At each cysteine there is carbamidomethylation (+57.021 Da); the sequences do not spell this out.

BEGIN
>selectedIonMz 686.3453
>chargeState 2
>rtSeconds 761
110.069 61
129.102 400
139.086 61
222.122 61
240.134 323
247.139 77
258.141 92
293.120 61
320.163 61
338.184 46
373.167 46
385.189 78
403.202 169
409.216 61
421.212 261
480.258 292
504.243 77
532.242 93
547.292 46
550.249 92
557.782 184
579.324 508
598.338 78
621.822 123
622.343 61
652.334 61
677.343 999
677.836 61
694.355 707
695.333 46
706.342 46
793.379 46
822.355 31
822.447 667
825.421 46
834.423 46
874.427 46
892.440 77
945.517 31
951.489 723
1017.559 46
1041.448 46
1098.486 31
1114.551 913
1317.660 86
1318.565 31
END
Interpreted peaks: 338.184 [y2+ +YR]; 409.216 [y3+ +A]; 480.258 [y4+ +A]; 579.324 [y5+ +V]; 694.355 [y6+ +D]; 822.447 [y7+ +K]; 951.489 [y8+ +E]; 1114.551 [y9+ +Y]; 557.782 [y9++]; 621.822 [y10++ +K]; 258.141 [b2+ +EK]; 421.212 [b3+ +Y]; 550.249 [b4+ +E]; 793.379 [b6+ +KD]; 892.440 [b7+ +V]; 240.134 [b2-H2O+]; 403.202 [b3-H2O+]; 532.242 [b4-H2O+]; 874.427 [b7-H2O+]; 677.343 [precursor-H2O++]; 677.836 [precursor-NH3++]
Peptide candidates:
#1 EKYEKDVAAYR [99%]
Monoisotopic mass: 1370.6830 Da | Precursor mass error: -5.1 ppm | Share of listed intensity explained: 79% | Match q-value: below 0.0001 | Observed mass: 1370.676 Da

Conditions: Sample origin: Cyprinus carpio. The protease used was trypsin. For these measurements the instrument was TripleTOF 5600.